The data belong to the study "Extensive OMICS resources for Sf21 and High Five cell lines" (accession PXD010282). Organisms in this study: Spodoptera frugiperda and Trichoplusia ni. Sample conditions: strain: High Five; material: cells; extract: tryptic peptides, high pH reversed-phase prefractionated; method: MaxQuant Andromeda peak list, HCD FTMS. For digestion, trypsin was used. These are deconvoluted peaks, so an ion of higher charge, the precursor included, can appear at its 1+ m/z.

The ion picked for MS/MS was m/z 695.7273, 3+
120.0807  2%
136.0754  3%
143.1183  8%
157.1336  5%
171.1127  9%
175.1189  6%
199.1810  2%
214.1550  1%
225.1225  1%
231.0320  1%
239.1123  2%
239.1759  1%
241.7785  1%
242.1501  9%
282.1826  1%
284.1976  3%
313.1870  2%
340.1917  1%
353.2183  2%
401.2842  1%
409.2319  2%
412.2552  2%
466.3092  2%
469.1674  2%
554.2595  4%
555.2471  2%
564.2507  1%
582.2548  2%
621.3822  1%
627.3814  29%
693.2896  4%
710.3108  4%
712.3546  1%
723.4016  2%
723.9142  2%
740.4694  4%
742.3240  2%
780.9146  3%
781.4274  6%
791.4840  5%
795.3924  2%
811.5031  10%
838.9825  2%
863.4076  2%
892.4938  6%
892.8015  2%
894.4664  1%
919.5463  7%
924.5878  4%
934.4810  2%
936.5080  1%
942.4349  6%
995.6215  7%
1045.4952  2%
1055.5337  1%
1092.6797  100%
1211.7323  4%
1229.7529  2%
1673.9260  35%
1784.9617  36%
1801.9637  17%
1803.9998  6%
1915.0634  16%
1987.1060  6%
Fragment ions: {"y1": 175.1189, "y3": 401.2842, "y5": 627.3814, "y6": 740.4694, "y7": 811.5031, "y8": 924.5878, "y9": 995.6215, "y10": 1092.6797, "y11": 1229.7529, "y13 2+": 723.4016, "y14 2+": 780.9146, "y15": 1673.9260, "y16": 1801.9637, "y17": 1915.0634, "b2": 171.1127, "b3": 284.1976, "b4": 412.2552, "y11-H2O": 1211.7323, "y16-NH3": 1784.9617, "y16-H2O 2+": 892.4938, "a2": 143.1183, "int(IQ-CO)": 214.1550, "int(TH)": 239.1123, "int(IQ)": 242.1501, "int(PAL)": 282.1826, "int(AIQ)": 313.1870, "int(PALA)": 353.2183, "int(N(+0.98)DTH)": 469.1674}
Proposed sequence: VAIQLN(+0.98)DTHPALAIPELLR
Probability correct: 98%
Modified residues: deamidation on N6 | Calculated monoisotopic mass: 2084.1630 Da | Intensity explained: 78% | Backbone bonds with an ion: 14 of 18 | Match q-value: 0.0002 | Residues whose order the peaks leave open: V1-A2, D7-T8, P15-E16